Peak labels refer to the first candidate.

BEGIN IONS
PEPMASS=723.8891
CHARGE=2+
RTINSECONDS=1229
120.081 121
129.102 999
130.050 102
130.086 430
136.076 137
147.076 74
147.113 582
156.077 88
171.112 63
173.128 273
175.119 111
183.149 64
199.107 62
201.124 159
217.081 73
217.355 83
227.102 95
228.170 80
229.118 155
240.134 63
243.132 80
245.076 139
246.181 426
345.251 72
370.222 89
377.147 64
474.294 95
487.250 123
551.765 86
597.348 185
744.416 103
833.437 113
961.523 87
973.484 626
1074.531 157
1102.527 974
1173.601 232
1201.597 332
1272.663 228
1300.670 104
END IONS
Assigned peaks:
y1 +K	147.113
y2 +V	246.181
y3 +V	345.251
y4 +E	474.294
b3 +VNR	370.222
b5 +VQ	597.348
b6 +F	744.416
b9 +GGD	973.484
b9^2	487.250
b10 +E	1102.527
b10^2	551.765
b11 +V	1201.597
b12 +V	1300.670
y1-18	129.102
y1-17	130.086
y2-18	228.170
a10	1074.531
a11	1173.601
a12	1272.663
internal EV-28	201.124
internal DE-28	217.081
internal EV	229.118
internal DE	245.076
internal FGGD	377.147
F immonium	120.081
Possible sequences: {"VNRVQFGGDEVVK": "secure, 99%"}
PTMs: none | Formula: C63H103N19O20 | Monoisotopic mass: 1445.7627 Da | Explained intensity: 82% | Cleavages seen: 7 of 12 | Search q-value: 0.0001 | Measured neutral mass: 1445.764 Da | Termini: one end was not made by the enzyme | Order taken from the database: V1-R3, V4-Q5, G7-D9

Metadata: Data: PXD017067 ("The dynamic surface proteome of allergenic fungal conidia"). Sample conditions: organism: Alternaria alternata; material: resting conidia. Proteolytic enzyme: trypsin. The data come from Q Exactive.